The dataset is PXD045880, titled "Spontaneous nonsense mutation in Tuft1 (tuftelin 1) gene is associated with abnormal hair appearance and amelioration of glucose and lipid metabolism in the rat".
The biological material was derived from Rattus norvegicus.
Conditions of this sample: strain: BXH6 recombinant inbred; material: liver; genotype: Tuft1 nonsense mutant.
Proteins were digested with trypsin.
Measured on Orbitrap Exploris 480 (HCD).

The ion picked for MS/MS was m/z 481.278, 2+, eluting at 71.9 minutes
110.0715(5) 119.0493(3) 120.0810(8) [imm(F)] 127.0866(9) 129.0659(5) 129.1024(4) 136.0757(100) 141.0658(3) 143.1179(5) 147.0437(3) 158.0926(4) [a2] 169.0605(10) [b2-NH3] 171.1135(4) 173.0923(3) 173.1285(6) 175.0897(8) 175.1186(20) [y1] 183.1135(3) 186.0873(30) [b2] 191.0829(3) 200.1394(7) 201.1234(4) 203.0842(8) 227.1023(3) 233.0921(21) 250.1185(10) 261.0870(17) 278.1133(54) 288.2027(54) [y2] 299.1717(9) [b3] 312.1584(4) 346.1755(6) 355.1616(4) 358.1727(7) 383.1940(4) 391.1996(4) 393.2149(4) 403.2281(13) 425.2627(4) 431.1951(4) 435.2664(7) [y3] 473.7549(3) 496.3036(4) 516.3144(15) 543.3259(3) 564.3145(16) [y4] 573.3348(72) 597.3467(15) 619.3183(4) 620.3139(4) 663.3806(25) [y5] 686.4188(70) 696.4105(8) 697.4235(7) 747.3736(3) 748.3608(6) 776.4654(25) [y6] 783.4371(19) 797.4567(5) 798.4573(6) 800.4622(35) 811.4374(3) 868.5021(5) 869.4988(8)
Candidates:
1. GQLVEFLR: 0.99
Mods: none | Molecular formula: C44H72N12O12 | Monoisotopic mass: 960.5393 Da | Share of listed intensity explained: 25% | Backbone bonds with an ion: 6 of 7 | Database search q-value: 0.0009 | Species: Rattus norvegicus | Precursor neutral mass: 960.541 Da
Probably co-isolated: YNLGLDLR (2+), giving 278.1133 b2 | 391.1996 b3 | 403.2281 y3 | 516.3144 y4 | 573.3348 y5 | 686.4188 y6 | 800.4622 y7